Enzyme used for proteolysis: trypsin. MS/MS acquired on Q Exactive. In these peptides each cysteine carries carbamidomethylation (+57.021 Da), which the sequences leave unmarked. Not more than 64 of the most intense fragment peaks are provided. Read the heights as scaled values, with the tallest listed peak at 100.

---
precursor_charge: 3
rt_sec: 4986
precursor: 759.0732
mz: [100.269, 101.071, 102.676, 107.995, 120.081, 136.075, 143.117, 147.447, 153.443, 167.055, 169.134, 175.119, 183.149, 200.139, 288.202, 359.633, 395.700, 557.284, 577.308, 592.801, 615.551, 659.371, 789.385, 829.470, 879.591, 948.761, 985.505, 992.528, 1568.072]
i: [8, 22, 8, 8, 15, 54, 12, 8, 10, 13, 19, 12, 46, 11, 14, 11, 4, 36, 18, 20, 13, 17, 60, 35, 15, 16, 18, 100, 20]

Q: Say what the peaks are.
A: 992.528 [y8], 789.385 [b7], 136.075 [imm(Y)], 183.149 [a2], 557.284 [b10++], 829.470 [y7], 101.071 [imm(Q)], 592.801 [b11++], 577.308 [b5], 985.505 [b9], 659.371 [y5], 288.202 [y2], 175.119 [y1]

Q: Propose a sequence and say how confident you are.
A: PITQHPDPVQAVYAVLEEIR - 0.99

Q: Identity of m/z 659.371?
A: Identity of m/z 659.371: y5 - the last 5 residues (LEEIR), charge 1+.

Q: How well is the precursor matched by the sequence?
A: Computed m/z 759.0742, giving -1.3 ppm error.

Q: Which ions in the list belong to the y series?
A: y1, y2, y5, y7 and y8.